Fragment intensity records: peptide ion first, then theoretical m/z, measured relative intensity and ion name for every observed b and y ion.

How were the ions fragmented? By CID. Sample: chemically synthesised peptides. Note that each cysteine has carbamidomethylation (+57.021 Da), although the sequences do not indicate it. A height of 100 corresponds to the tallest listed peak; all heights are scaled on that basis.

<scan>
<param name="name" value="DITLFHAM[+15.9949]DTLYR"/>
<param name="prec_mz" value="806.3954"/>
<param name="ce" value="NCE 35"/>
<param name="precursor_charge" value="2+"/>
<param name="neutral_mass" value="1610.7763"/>
<masses>229.1183 330.1660 338.1823 364.1923 443.2104 443.2500 451.2664 473.2286 511.7398 552.3140 581.2659 585.2740 590.3184 637.8079 641.8161 667.3409 692.3399 719.3396 727.3774 748.8820 798.4145 814.3763 885.4135 945.4499 1022.4724 1060.4768 1161.5245 1169.5408 1274.6085 1282.6249 1383.6726 1437.6719</masses>
<heights>1 12 7 1 9 9 4 1 18 61 1 29 11 1 33 12 58 1 31 38 19 11 63 7 100 38 2 59 6 6 3 7</heights>
<ion>"b2+" "b3+" "y2+" "b6++" "y7++" "b4+" "y3+" "b8++" "y8++" "y4+" "b10++" "y9++" "b5+" "b11++" "y10++" "y5+" "y11++" "b12++" "b6+" "y12++" "b7+" "y6+" "y7+" "b8+" "y8+" "b9+" "b10+" "y9+" "b11+" "y10+" "y11+" "b12+"</ion>
</scan>

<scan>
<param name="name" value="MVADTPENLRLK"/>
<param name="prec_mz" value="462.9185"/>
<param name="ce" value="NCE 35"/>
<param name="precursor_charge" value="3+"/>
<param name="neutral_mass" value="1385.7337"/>
<masses>147.1128 231.1162 260.1969 265.1947 302.1533 322.2161 416.2980 417.1802 435.2638 485.7876 518.2279 529.3820 543.3011 564.2793 578.8196 615.2807 620.8214 628.3539 643.4250 744.3232 772.4676 858.3662 869.5203 970.5680 971.4503 1127.5514</masses>
<heights>1 8 1 1 1 1 1 1 1 7 1 1 4 1 100 1 1 16 1 1 1 1 1 1 1 1</heights>
<ion>"y1+" "b2+" "y2+" "y4++" "b3+" "y5++" "y3+" "b4+" "y7++" "y8++" "b5+" "y4+" "y9++" "b10++" "y10++" "b6+" "b11++" "y11++" "y5+" "b7+" "y6+" "b8+" "y7+" "y8+" "b9+" "b10+"</ion>
</scan>

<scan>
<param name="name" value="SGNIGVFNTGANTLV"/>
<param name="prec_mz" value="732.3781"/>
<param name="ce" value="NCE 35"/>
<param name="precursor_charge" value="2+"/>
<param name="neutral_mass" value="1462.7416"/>
<masses>231.1703 259.1037 332.2180 372.1878 429.2092 446.2609 517.2980 528.2776 574.3195 675.3461 675.3672 789.3890 789.4101 890.4366 936.4785 947.4581 1018.4952 1035.5470 1092.5684 1132.5382 1205.6525 1233.5858 1346.6699</masses>
<heights>4 3 5 8 3 4 2 58 5 32 32 35 35 8 100 2 11 6 17 6 4 17 1</heights>
<ion>"y2+" "b3+" "y3+" "b4+" "b5+" "y4+" "y5+" "b6+" "y6+" "b7+" "y7+" "b8+" "y8+" "b9+" "y9+" "b10+" "b11+" "y10+" "y11+" "b12+" "y12+" "b13+" "b14+"</ion>
</scan>

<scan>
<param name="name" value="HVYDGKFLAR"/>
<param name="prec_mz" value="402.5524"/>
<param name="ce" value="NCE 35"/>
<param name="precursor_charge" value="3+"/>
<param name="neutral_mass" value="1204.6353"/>
<masses>175.1190 180.1237 200.6026 237.1346 246.1561 253.6579 258.1161 317.7054 346.2161 350.6743 359.2401 424.2085 480.7505 485.2613 506.3085 515.2249 516.2691 534.7955 572.2463 634.4035 691.4250 700.3413 806.4519 847.4097</masses>
<heights>3 1 1 10 6 4 1 1 100 1 12 3 1 12 30 46 12 9 5 1 1 3 1 1</heights>
<ion>"y1+" "y3++" "b3++" "b2+" "y2+" "y4++" "b4++" "y5++" "y6++" "b6++" "y3+" "b7++" "b8++" "y8++" "y4+" "b4+" "b9++" "y9++" "b5+" "y5+" "y6+" "b6+" "y7+" "b7+"</ion>
</scan>

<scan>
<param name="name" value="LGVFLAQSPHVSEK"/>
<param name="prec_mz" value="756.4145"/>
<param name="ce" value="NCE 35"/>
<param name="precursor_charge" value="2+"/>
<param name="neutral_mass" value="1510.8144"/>
<masses>270.1812 276.1554 363.1874 392.2034 417.2496 456.2327 462.2558 491.7513 530.3337 548.2933 575.3244 599.3148 601.3708 618.8404 621.8275 671.3617 683.3617 696.3675 699.8724 729.4294 783.3995 816.4614 911.4581 913.5142 982.4952 1050.5731 1095.5793 1149.6415 1236.6736 1242.6477 1341.7162 1365.7162</masses>
<heights>5 2 24 1 12 1 7 3 16 4 1 10 16 3 36 10 4 57 8 22 70 10 49 3 100 9 33 42 6 7 1 7</heights>
<ion>"b3+" "y2+" "y3+" "y7++" "b4+" "y8++" "y4+" "y9++" "b5+" "y10++" "b11++" "y5+" "b6+" "b12++" "y11++" "y12++" "b13++" "y6+" "y13++" "b7+" "y7+" "b8+" "y8+" "b9+" "y9+" "b10+" "y10+" "b11+" "b12+" "y11+" "y12+" "b13+"</ion>
</scan>

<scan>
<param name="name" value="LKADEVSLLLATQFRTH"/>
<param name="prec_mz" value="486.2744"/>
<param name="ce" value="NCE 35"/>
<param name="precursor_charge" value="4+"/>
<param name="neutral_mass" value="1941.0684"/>
<masses>156.0768 157.1153 207.1164 230.1224 242.1863 257.1244 279.1501 280.6506 313.2234 325.1786 328.6843 344.6799 362.8733 372.2003 395.2037 400.5680 413.2256 428.7424 429.5787 430.7223 462.6015 485.2844 505.6157 541.8264 543.8063 543.9580 557.2930 560.2939 562.6577 567.6370 596.3402 600.3484 610.3354 643.8644 656.3614 688.3525 693.3986 743.3934 765.4323 789.4002 815.4334 843.4828 850.9520 856.4775 860.4373 969.5615 973.5214</masses>
<heights>11 3 1 1 4 1 1 2 1 7 10 5 22 8 49 19 5 33 28 88 17 1 1 23 100 100 16 11 4 11 8 29 13 51 13 6 2 9 1 5 2 1 1 15 1 4 1</heights>
<ion>"y1+" "b3++" "y3++" "y5+++" "b2+" "y2+" "b5++" "y4++" "b3+" "y8+++" "b6++" "y5++" "y9+++" "b7++" "y6++" "y10+++" "y3+" "b8++" "y11+++" "y7++" "y12+++" "b9++" "y13+++" "b10++" "y9++" "y14+++" "b5+" "y4+" "b15+++" "y15+++" "b16+++" "y10++" "y16+++" "y11++" "b6+" "y5+" "y12++" "b7+" "b14++" "y6+" "y14++" "b15++" "y15++" "b8+" "y7+" "b9+" "y8+"</ion>
</scan>